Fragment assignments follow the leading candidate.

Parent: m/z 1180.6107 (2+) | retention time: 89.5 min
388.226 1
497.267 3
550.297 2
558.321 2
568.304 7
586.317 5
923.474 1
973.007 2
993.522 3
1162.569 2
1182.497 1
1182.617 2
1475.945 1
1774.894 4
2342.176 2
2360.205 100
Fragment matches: y8 993.52, y14 1774.89, y15++ +A 923.47, y16++ +V 973.01, b7 586.32, b6-H2O 497.27, b7-H2O 568.30, a7 558.32, p 2360.21
Top hit: GIGTSVAPQQEWLFTEENLLK
Match probability: 30%
Lower-ranked matches: GLGTSVAPQQEWIFTEENLLK, 30%; none of these, 40%
The sequence fits with Ile and with Leu.

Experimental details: Enzyme: trypsin. Spectrometer: timsTOF Pro.